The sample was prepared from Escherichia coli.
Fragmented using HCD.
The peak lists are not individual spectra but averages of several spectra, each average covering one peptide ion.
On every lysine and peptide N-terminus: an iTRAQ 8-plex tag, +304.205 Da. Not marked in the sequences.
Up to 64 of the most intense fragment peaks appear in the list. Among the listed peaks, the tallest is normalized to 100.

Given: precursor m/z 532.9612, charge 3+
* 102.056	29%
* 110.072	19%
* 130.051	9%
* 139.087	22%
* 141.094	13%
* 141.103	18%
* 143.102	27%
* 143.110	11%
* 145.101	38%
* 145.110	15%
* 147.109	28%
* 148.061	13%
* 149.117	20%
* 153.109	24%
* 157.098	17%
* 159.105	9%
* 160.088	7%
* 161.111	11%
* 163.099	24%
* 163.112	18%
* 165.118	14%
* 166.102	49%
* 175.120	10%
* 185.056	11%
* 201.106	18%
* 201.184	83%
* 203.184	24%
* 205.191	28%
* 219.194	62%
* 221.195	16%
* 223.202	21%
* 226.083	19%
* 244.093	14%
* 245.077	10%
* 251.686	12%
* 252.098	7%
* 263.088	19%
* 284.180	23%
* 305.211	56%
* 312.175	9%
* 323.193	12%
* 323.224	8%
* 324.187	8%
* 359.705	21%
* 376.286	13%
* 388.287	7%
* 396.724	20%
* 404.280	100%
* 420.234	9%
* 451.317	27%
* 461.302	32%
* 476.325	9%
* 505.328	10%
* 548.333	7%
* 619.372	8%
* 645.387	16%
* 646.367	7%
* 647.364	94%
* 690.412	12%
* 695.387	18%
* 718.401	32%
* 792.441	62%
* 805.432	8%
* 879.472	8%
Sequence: VENASPKDE
Confidence: very strong
Other candidates: none found
Modifications: only the fixed ones; Elemental formula: C54[13C]14H113N17[15N]2O24; Calculated monoisotopic mass: 1595.8616 Da; Intensity explained: 38%; Bond coverage: 7 of 8; Source protein: Integration host factor subunit alpha (ihfA, P0A6X7); Organism: Escherichia coli
Fragment matches:
m/z 148.061: y(1)
m/z 263.088: y(2)
m/z 695.387: y(3)
m/z 792.441: y(4)
m/z 396.724: y(4)²⁺
m/z 879.472: y(5)
m/z 404.280: b(1)
m/z 647.364: b(3)
m/z 718.401: b(4)
m/z 805.432: b(5)
m/z 130.051: y(1)-H2O
m/z 245.077: y(2)-H2O
m/z 376.286: a(1)
m/z 505.328: a(2)
m/z 619.372: a(3)
m/z 690.412: a(4)
m/z 645.387: internal PKD
m/z 102.056: imm. E
m/z 305.211: tag ion